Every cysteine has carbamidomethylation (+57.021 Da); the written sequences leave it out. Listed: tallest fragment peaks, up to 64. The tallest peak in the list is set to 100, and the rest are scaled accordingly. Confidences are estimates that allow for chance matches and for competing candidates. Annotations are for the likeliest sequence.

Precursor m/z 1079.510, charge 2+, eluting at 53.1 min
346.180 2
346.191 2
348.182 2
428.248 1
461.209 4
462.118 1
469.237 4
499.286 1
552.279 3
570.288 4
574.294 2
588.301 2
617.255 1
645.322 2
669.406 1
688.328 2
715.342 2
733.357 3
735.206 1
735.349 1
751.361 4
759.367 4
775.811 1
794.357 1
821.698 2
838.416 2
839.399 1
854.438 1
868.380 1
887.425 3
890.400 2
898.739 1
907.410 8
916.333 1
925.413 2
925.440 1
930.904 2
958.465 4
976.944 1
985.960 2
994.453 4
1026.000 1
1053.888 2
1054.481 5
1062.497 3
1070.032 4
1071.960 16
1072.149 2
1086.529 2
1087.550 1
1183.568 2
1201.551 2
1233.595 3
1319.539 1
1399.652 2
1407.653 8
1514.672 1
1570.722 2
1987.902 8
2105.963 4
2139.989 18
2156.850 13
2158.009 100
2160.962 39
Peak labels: prec 2158.009 | y14 1407.653 | b9-H2O 907.410 | y19 1987.902 | b10-H2O 1054.481 | y7 759.367 | y9 958.465 | y4 461.209 | b6-H2O 570.288 | y19^2 994.453 | b7 751.361 | b5-H2O 469.237 | y12 1233.595 | y8 887.425 | b7-H2O 733.357 | y3 346.180 | y5 574.294 | y11 1086.529 | y19-NH3^2 985.960 | y6 645.322 | b9 925.413 | b6 588.301 | b14 1399.652 | y15 1570.722
Best hit: AVQSTTYSSFGAAQNAIDGNR
Est. probability: 99%
PTMs: none; Matched intensity: 55%; Cleavages seen: 12 of 20; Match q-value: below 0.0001; Residues whose order the peaks leave open: A1-V2, Q3-T6, G11-A12, G19-R21

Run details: The study characterises the proteome of rainbow trout coelomic fluid and looks for proteins that explain why salmonid eggs stay viable after ovulation. Coelomic fluid from three salmonid species was compared with ovarian fluid from non-salmonid fishes. Rainbow trout coelomic fluid was also fractionated by gel filtration and anion exchange, and the fractions that preserved egg viability were analysed. Protease: trypsin. Measured on timsTOF Pro.